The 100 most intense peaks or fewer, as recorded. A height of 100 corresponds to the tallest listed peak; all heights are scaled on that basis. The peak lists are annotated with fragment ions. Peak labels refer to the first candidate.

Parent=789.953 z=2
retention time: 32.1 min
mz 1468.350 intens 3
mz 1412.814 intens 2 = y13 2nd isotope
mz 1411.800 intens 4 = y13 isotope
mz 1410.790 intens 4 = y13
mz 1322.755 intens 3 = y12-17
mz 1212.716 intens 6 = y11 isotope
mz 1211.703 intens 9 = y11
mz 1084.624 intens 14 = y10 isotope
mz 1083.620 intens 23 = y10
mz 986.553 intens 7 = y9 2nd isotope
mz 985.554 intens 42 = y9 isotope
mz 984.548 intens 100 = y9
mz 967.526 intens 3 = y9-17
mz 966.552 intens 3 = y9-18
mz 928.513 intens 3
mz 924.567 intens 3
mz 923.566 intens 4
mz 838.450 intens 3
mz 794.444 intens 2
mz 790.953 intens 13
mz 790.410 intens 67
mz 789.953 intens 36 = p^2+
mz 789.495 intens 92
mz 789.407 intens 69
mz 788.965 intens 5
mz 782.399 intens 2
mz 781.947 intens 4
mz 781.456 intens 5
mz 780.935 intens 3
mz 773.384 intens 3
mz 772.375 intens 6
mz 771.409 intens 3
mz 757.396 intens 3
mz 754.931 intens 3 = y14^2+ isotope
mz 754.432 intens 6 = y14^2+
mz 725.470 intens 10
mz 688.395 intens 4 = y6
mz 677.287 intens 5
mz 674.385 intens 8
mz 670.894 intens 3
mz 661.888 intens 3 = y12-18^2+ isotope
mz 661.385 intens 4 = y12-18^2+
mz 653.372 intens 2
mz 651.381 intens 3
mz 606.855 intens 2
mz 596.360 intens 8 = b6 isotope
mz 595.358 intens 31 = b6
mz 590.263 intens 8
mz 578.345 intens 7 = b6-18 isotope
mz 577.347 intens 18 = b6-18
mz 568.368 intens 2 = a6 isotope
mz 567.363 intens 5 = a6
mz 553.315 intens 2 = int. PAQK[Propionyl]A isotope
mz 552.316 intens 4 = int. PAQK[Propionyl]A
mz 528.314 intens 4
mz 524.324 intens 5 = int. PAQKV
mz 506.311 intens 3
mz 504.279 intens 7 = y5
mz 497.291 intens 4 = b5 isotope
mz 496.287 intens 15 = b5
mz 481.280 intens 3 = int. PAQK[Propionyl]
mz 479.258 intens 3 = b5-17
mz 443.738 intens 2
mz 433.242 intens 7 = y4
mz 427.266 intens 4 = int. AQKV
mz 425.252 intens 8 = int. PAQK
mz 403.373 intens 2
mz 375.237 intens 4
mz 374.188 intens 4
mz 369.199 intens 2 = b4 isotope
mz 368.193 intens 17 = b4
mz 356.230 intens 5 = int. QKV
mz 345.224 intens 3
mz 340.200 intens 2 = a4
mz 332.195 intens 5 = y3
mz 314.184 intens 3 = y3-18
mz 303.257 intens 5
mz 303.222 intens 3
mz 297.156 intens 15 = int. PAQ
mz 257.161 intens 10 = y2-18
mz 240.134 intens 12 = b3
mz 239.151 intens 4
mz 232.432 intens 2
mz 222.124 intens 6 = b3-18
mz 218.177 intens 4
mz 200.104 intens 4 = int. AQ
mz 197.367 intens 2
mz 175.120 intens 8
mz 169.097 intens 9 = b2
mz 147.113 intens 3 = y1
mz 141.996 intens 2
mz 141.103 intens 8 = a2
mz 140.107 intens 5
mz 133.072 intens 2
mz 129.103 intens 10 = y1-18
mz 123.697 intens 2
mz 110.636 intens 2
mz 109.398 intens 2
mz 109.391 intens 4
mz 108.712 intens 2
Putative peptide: APAQKVPAQK[Propionyl]ATGQK
Est. probability: 90%
Also possible: none
PTMs: propionylation on K10 | Formula: C69H119N21O21 | Calculated mass: 1577.8889 Da | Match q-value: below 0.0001 | Neutral mass: 1577.891 Da

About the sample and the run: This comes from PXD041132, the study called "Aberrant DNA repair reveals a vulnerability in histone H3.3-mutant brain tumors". The sample derives from Homo sapiens. Conditions of this sample: strain: U2OS; material: cells (histone gel bands from total extract). Protein digestion was performed with trypsin. Note that the data were acquired on Q Exactive HF with HCD fragmentation.